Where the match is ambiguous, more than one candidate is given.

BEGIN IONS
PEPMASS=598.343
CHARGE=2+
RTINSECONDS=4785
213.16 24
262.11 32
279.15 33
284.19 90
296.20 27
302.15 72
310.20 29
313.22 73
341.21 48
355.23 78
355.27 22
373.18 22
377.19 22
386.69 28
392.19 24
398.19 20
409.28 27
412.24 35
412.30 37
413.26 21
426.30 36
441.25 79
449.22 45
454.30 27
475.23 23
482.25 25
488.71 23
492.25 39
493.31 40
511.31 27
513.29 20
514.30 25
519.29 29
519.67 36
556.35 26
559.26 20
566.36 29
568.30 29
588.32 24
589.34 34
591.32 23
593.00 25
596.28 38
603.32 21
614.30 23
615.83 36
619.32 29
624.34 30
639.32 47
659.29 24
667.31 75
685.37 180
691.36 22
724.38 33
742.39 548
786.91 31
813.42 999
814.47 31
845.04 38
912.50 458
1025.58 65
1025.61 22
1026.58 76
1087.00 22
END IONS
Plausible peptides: {"GLLVAGPFFFK": "99%"}
Chemical formula: C62H90N12O12
Calculated monoisotopic mass: 1194.6801 Da
Share of listed intensity explained: 60%
Bond coverage: 7 of 10
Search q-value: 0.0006
Neutral mass: 1194.671 Da
Residues the ladder does not order: G1-L2, F9-K11
Ions assigned: [(441.25, "y3"), (588.32, "y4"), (685.37, "y5"), (742.39, "y6"), (813.42, "y7"), (912.50, "y8"), (1025.58, "y9"), (513.29, "y9^2"), (454.30, "b5"), (589.34, "precursor-18^2"), (392.19, "PFF internal"), (449.22, "GPFF internal"), (1026.58, "y9 isotope")]

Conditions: Protein digestion was performed with trypsin.